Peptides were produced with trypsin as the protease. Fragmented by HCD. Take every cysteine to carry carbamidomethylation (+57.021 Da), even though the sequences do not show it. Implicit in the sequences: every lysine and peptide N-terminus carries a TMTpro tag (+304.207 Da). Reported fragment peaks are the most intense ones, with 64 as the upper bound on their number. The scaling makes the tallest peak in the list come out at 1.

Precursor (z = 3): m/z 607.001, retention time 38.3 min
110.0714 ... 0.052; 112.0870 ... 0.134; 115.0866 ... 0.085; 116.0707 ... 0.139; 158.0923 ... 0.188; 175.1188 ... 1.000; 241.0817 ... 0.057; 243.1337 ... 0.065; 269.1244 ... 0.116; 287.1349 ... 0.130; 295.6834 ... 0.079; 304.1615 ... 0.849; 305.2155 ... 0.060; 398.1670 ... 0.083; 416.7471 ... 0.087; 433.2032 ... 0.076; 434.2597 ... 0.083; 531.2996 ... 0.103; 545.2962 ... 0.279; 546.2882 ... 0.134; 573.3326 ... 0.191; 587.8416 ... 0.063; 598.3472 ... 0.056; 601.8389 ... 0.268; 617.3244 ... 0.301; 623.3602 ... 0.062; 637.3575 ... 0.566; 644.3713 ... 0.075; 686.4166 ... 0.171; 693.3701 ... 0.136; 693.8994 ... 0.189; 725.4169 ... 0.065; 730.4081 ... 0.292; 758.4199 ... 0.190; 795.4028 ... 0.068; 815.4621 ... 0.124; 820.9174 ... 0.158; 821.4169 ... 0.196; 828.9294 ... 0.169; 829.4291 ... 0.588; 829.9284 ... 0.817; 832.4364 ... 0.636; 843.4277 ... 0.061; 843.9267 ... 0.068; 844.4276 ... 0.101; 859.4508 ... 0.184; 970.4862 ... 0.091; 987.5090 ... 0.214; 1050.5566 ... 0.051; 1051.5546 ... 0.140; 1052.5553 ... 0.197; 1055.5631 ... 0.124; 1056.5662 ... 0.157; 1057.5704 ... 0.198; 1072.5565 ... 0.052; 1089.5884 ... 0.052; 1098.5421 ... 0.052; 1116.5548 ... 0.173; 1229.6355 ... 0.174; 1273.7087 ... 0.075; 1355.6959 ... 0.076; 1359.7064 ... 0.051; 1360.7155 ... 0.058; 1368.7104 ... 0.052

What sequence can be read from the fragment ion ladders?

The precursor ion (m/z 607.001, charge 3+) has a neutral mass of 1817.981 Da.

y fragments, read from the C-terminus, starting with one water and one proton (19.018):
y1 175.1188: +156.1010 = R
y2 304.1615: +129.0427 = E
y3 433.2032: +129.0417 = E
y4 546.2882: +113.0850 = L/I
y5 617.3244: +71.0362 = A
y6 730.4081: +113.0837 = L/I
y7 859.4508: +129.0427 = E
y8 987.5090: +128.0582 = Q
y9 1116.5548: +129.0458 = E
y10 1229.6355: +113.0807 = L/I
From the end of the y ladder to the whole peptide (MH+): 589.35 = a gap that could be E + R, or V + W, after taking off the terminal +304.21

Here is the b series, read from the N-terminus and starting from a proton (1.007):
b1 434.2597: +433.2524 = E with the terminal +304.21
b? 1089.5884: +655.3287 = residues left unassigned
b? 1273.7087: +184.1203 = a gap that could be A + L/I

The complement of y 1229.6355 lies 156.10 from b 434.2597: R

The match is ERLEQELALEER (calculated mass 1817.981 Da). The masses do not tell L from I, so that choice is not read from the ladders.

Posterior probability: 0.99
What each peak is: 112.0870 -> immonium R-17, 158.0923 -> y1-17, 175.1188 -> y1, 243.1337 -> LE internal, 287.1349 -> y2-17, 295.6834 -> b2^2, 304.1615 -> y2, 305.2155 -> whole tag, 416.7471 -> b4^2, 433.2032 -> y3, 434.2597 -> b1, 545.2962 -> b6^2, 546.2882 -> y4, 573.3326 -> b2-17, 601.8389 -> b7^2, 617.3244 -> y5, 637.3575 -> b8^2, 686.4166 -> b3-17, 693.3701 -> y11^2, 693.8994 -> b9^2, 730.4081 -> y6, 758.4199 -> b10^2, 815.4621 -> b4-17, 859.4508 -> y7, 970.4862 -> y8-17, 987.5090 -> y8, 1072.5565 -> b6-17, 1089.5884 -> b6, 1098.5421 -> y9-18, 1116.5548 -> y9, 1229.6355 -> y10, 1273.7087 -> b8, 1368.7104 -> y11-17